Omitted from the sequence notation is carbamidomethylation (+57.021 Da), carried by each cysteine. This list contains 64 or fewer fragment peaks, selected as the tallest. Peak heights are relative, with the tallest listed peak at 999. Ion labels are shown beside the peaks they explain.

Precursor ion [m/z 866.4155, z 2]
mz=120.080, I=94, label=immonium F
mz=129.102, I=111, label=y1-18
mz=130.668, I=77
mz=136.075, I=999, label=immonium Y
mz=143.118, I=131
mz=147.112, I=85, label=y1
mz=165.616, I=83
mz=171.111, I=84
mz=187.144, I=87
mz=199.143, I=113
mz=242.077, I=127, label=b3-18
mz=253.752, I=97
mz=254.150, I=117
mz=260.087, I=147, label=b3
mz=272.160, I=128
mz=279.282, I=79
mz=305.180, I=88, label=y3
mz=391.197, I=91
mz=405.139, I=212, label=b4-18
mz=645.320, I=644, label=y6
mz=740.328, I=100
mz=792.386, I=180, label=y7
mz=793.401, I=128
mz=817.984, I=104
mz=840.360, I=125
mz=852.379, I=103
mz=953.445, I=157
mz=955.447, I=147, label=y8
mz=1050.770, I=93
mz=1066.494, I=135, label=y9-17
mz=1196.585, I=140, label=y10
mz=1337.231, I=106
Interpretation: DGSYLIQYFPNETGK
Estimated confidence: 99%
Theoretical neutral mass: 1730.8152 Da | Cleavages seen: 7 of 14 | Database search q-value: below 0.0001 | Protein match: Filamin (TRIADDRAFT_8960, B3SCV8) | Precursor neutral mass: 1730.816 Da | Residues whose order the peaks leave open: D1-S3, Y4-L5, I6-Q7, P10-E12, T13-G14

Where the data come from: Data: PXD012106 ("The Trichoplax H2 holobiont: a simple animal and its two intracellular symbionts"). In terms of species, the sample is from Trichoplax sp. H2. Recorded for this sample: material: whole animals. Protein cleavage by trypsin. Instrument used: Q Exactive. Fragmentation used: HCD.